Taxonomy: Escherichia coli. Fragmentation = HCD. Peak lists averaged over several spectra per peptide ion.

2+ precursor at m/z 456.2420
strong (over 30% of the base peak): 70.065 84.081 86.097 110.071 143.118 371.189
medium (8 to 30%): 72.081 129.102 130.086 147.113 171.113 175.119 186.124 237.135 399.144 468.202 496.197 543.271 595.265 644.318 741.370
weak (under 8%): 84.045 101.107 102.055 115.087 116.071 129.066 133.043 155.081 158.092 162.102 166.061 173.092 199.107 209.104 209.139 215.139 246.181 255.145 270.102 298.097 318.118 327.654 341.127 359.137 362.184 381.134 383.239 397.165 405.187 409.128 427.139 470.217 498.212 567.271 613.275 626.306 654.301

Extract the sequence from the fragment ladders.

The neutral mass is 910.469 Da for the 2+ precursor at m/z 456.2420.

y series, reading in from the C-terminus, initial value water plus a proton (19.018):
y1 147.113: +128.095 = K
y2 246.181: +99.068 = V
y3 383.239: +137.058 = H
y(n) 543.271: +160.032 = a gap consistent with C + G
y(n) 644.318: +101.047 = T
y(n) 741.370: +97.052 = P
The gap from the last y ion to the whole peptide (MH+) is 170.11, which corresponds to a gap consistent with A + V, or G + L/I

Partial sequence: <170.11>PT<160.032>HVK.

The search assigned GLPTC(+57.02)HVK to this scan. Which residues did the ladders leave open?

- GL: calculated 170.106, observed 170.11
- C(+57.02): calculated 160.031, observed 160.032
Its calculated mass is 910.469 Da, and the precursor gives 910.469.

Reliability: confident
Marked peaks: 70.065 [imm P], 72.081 [imm V], 84.081 [imm K-NH3], 86.097 [imm L/I], 101.107 [imm K], 110.071 [imm H], 129.102 [y1-H2O], 130.086 [y1-NH3], 133.043 [imm C(cam)], 143.118 [a2], 147.113 [y1], 171.113 [b2], 199.107 [internal PT], 209.139 [internal HV-CO], 237.135 [internal HV], 246.181 [y2], 270.102 [internal C(+57.02)H-CO], 298.097 [internal C(+57.02)H], 341.127 [internal PTC(+57.02)-H2O], 359.137 [internal PTC(+57.02)], 362.184 [y6-H2O++], 371.189 [y6++], 381.134 [internal TC(+57.02)H-H2O], 383.239 [y3], 397.165 [internal C(+57.02)HV], 399.144 [internal TC(+57.02)H], 496.197 [internal PTC(+57.02)H], 498.212 [internal TC(+57.02)HV], 543.271 [y4], 595.265 [internal PTC(+57.02)HV], 626.306 [y5-H2O], 644.318 [y5], 741.370 [y6]